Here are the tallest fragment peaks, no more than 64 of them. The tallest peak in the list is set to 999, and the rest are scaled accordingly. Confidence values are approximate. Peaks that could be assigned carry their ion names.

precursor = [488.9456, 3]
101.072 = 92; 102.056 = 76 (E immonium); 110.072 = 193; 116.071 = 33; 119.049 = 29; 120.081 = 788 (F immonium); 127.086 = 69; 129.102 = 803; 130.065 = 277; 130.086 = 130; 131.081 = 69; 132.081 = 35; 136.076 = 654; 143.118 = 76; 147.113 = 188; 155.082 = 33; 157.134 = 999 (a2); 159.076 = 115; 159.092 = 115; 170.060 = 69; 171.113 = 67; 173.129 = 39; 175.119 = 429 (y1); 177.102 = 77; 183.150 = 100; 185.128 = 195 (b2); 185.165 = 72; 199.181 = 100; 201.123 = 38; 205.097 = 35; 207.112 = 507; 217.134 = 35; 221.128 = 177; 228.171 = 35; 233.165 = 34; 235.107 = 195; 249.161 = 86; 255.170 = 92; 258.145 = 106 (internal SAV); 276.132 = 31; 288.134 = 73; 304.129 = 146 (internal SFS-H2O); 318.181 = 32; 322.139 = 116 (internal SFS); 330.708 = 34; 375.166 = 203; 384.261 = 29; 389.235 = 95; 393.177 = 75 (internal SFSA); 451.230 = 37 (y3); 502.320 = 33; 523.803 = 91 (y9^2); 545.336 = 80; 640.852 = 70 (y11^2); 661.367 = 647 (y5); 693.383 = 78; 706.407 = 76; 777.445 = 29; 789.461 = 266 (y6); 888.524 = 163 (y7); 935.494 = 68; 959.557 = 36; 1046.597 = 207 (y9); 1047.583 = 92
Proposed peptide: AISFSAVKPIFER, probability 99%
Calculated mass: 1463.8136 Da
Mass error: +0.9 ppm
Explained intensity: 44%
Bonds covered: 7 of 12
Order not shown by the fragments: A1-I2, S3-F4, S5-A6, P9-I10, F11-E12

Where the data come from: The origin of the sample is Glycine max. Sample details: material: leaf; setting: growth chamber, vermiculite; time: 28 days after planting. Enzymatic digestion was performed using trypsin. Acquisition instrument: Q Exactive HF.